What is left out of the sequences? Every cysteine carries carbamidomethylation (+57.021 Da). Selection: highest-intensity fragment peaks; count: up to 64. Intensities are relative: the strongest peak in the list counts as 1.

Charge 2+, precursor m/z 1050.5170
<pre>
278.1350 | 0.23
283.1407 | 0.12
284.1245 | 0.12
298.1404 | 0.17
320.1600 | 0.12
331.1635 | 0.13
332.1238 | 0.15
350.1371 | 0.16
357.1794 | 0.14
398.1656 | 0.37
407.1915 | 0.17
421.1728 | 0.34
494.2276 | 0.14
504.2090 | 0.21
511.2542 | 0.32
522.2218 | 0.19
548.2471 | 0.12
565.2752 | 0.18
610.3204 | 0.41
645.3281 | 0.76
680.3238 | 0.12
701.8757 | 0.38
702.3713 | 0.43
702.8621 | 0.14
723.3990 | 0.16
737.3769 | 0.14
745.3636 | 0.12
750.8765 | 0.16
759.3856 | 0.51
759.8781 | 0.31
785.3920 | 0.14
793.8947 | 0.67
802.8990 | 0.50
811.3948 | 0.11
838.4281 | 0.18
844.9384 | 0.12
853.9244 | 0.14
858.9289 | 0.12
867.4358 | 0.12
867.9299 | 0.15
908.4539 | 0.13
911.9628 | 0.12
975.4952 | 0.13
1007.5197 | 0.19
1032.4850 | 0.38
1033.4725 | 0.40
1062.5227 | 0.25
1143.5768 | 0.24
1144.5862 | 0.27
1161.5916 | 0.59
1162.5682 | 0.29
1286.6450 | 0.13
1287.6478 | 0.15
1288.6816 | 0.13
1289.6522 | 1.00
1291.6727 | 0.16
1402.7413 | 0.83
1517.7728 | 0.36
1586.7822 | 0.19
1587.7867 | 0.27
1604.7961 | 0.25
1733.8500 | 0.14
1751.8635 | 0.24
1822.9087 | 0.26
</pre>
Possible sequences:
1) NPADLVIDHSVQIDSFATSA - 99%
Monoisotopic mass: 2099.0171 Da
Explained intensity: 75%
Cleavages seen: 15 of 19
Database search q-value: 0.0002
Protein match: Aconitate hydratase (acnA, Q1DCK3)
Residues: 119-138
Neutral mass: 2099.019 Da
Cleavage: one end was not made by the enzyme
Stretches of unproven order: N1-A3, T18-A20
Ions assigned:
<pre>
278.1350 | 0.23 y3
283.1407 | 0.12 b3
284.1245 | 0.12 internal PAD
298.1404 | 0.17 ?
320.1600 | 0.12 internal FAT
331.1635 | 0.13 y4-H2O
332.1238 | 0.15 internal DSF-H2O
350.1371 | 0.16 internal DSF
357.1794 | 0.14 internal QID
398.1656 | 0.37 b4
407.1915 | 0.17 internal SFAT
421.1728 | 0.34 internal DSFA
494.2276 | 0.14 b5-NH3
504.2090 | 0.21 ?
511.2542 | 0.32 b5
522.2218 | 0.19 ?
548.2471 | 0.12 ?
565.2752 | 0.18 ?
610.3204 | 0.41 b6
645.3281 | 0.76 b12²⁺
680.3238 | 0.12 y13-H2O²⁺
701.8757 | 0.38 b13²⁺
702.3713 | 0.43 b13²⁺+i
702.8621 | 0.14 ?
723.3990 | 0.16 b7
737.3769 | 0.14 ?
745.3636 | 0.12 ?
750.8765 | 0.16 b14-NH3²⁺
759.3856 | 0.51 b14²⁺
759.8781 | 0.31 ?
785.3920 | 0.14 ?
793.8947 | 0.67 b15-H2O²⁺
802.8990 | 0.50 b15²⁺
811.3948 | 0.11 y8
838.4281 | 0.18 b8
844.9384 | 0.12 ?
853.9244 | 0.14 ?
858.9289 | 0.12 ?
867.4358 | 0.12 b16-H2O²⁺
867.9299 | 0.15 b16-NH3²⁺
908.4539 | 0.13 ?
911.9628 | 0.12 b17²⁺
975.4952 | 0.13 b9
1007.5197 | 0.19 ?
1032.4850 | 0.38 ?
1033.4725 | 0.40 ?
1062.5227 | 0.25 b10
1143.5768 | 0.24 b11-H2O
1144.5862 | 0.27 b11-NH3
1161.5916 | 0.59 b11
1162.5682 | 0.29 ?
1286.6450 | 0.13 ?
1287.6478 | 0.15 ?
1288.6816 | 0.13 ?
1289.6522 | 1.00 b12
1291.6727 | 0.16 ?
1402.7413 | 0.83 b13
1517.7728 | 0.36 b14
1586.7822 | 0.19 b15-H2O
1587.7867 | 0.27 b15-NH3
1604.7961 | 0.25 b15
1733.8500 | 0.14 b16-H2O
1751.8635 | 0.24 b16
1822.9087 | 0.26 b17
</pre>

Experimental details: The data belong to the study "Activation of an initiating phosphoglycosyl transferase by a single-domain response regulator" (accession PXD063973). The biological source of the sample is Myxococcus xanthus DK 1622. Sample conditions: strain: DK1622 background; material: cells. Digest: trypsin. Precursors were fragmented using HCD; instrument: Orbitrap Exploris 480.